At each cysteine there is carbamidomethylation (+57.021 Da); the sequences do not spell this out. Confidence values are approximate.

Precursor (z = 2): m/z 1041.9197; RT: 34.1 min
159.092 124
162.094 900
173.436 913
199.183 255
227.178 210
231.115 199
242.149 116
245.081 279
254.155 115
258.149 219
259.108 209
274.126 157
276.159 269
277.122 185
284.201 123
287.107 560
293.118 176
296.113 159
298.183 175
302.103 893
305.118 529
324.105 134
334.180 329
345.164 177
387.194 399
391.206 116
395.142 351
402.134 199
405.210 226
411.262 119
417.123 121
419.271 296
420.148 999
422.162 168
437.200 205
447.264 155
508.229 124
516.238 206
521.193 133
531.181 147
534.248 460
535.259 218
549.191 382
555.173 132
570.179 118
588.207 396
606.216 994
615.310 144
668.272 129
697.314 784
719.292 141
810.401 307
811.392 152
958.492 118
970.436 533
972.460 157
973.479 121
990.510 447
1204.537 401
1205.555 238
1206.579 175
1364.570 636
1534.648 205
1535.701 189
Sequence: (ac)-FDDEGICYACLYEEEK
Confidence: 80%
Observed mass: 2081.825 Da
Fragment matches: {"y2": 276.16, "y4": 534.25, "y5": 697.31, "y6": 810.40, "y7": 970.44, "y9": 1204.54, "y10": 1364.57, "b2": 305.12, "b3": 420.15, "b4": 549.19, "b5": 606.22, "b6": 719.29, "y2-H2O": 258.15, "y3-H2O": 387.19, "y4-H2O": 516.24, "b2-H2O": 287.11, "b3-H2O": 402.13, "b4-H2O": 531.18, "b5-H2O": 588.21, "a1": 162.09, "a2": 277.12, "a4": 521.19, "DE internal": 245.08, "IC internal": 274.13, "YE internal": 293.12, "CY-CO internal": 296.11, "DEG internal": 302.10, "CY internal": 324.11, "ACL internal": 345.16, "CYA internal": 395.14, "YEE internal": 422.16, "ICYA internal": 508.23}

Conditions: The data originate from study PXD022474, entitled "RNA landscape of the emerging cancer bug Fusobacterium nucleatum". The biological source of the sample is Fusobacterium nucleatum subsp. nucleatum ATCC 23726. Sample conditions: strain: ATCC 23726. Protease: trypsin. The measurements used Orbitrap Fusion as the mass spectrometer and HCD for fragmentation.